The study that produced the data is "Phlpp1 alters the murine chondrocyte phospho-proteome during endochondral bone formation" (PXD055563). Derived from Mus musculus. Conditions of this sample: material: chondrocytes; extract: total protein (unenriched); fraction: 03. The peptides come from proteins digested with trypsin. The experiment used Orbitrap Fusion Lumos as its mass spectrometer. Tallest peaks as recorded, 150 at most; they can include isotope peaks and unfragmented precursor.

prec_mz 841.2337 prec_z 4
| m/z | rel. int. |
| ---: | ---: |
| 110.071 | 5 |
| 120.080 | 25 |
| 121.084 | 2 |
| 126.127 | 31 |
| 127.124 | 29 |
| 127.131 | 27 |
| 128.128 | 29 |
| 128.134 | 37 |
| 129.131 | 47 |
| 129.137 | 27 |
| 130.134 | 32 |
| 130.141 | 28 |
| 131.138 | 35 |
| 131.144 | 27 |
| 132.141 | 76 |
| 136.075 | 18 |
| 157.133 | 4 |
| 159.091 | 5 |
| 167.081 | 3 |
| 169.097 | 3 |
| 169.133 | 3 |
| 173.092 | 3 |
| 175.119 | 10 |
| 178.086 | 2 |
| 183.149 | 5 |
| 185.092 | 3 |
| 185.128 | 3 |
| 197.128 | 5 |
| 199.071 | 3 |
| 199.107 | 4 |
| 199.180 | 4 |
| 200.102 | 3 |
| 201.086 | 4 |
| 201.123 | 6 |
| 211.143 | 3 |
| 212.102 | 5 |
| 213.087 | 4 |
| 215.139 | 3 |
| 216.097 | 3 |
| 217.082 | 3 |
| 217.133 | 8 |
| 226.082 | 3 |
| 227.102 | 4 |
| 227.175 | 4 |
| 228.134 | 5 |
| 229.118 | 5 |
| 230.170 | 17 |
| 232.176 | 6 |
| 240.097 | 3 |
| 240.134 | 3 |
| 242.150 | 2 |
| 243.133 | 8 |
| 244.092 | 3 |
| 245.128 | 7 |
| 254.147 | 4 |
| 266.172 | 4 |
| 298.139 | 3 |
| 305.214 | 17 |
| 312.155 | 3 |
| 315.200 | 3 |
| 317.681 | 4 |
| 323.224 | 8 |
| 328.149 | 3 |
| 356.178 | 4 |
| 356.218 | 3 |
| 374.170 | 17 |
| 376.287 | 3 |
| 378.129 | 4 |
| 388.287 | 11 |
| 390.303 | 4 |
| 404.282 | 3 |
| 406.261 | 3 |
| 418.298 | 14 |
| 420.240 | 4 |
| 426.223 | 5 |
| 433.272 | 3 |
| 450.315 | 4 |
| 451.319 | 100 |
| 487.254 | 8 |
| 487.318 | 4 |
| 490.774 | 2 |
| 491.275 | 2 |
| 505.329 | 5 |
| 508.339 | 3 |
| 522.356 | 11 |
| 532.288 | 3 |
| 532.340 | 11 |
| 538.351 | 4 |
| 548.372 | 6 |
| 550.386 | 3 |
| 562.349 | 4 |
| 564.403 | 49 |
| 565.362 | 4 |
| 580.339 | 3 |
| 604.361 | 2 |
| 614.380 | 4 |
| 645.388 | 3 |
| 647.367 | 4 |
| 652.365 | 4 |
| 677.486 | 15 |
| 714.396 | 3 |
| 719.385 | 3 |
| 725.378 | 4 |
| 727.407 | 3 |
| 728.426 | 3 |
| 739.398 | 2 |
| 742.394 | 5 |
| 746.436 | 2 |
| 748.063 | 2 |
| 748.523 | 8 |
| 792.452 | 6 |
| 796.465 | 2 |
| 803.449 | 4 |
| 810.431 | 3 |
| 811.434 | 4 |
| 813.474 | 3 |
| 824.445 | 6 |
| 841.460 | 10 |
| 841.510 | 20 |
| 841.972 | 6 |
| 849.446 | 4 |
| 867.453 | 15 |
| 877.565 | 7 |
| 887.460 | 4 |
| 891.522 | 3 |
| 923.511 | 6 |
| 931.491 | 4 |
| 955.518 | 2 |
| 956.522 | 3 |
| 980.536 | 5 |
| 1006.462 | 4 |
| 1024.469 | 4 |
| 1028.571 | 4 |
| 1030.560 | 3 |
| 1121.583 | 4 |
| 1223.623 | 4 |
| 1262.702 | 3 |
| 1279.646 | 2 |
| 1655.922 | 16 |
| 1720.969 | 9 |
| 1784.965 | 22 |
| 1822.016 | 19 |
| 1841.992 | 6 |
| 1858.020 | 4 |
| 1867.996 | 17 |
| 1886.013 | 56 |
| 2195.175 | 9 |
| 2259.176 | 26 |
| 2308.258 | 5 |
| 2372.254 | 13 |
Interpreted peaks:
120.080 → imm F
121.084 → imm F isotope
126.127 → reporter ion
127.124 → reporter ion
127.131 → reporter ion
128.128 → reporter ion
128.134 → reporter ion
129.131 → reporter ion
129.137 → reporter ion
130.134 → reporter ion
130.141 → reporter ion
131.138 → reporter ion
131.144 → reporter ion
132.141 → reporter ion
157.133 → int. AL-CO
173.092 → int. EA-CO
185.128 → int. AL
199.107 → int. TP
199.180 → int. LI-CO
201.086 → int. EA
215.139 → int. EL-CO
216.097 → int. SQ
217.133 → int. PF-CO
226.082 → int. NE-H2O
227.175 → int. LI
228.134 → int. LN
242.150 → int. QL
243.133 → int. EL
244.092 → int. NE
245.128 → int. PF
305.214 → tag ion
328.149 → int. ETP
356.218 → int. ELI
374.170 → int. PFE
390.303 → a1
418.298 → b1
451.319 → y1
487.254 → int. PFEL
487.318 → b2-H2O
505.329 → b2
562.349 → int. EK(+304.21)
564.403 → y2
652.365 → b3
677.486 → y3
739.398 → b4
748.523 → y4
849.446 → b5-H2O
867.453 → b5
877.565 → y5
980.536 → b6
1121.583 → b14-NH3++
1223.623 → b8
1655.922 → b9
1720.969 → b10-CH4SO
1784.965 → b10
1822.016 → b11-CH4SO
1858.020 → a11
1867.996 → b11-H2O
1886.013 → b11
2195.175 → b14-CH4SO
2259.176 → b14
2308.258 → b15-CH4SO
2372.254 → b15
Sequence: (+304.21)-LSM(+15.99)SQLNEK(+304.21)ETPFELIEALLK(+304.21) (high, 99%)
Modifications: a TMTpro tag on the N-terminus, oxidation on M3, a TMTpro tag on K9 and a TMTpro tag on K21
Calculated monoisotopic mass: 3360.9036 Da
Mass error: +0.6 ppm
Matched intensity: 71%
Protein match: ATP-dependent RNA helicase A (Dhx9, O70133)
Order not fixed by the main ion series: N7-E8, P12-E14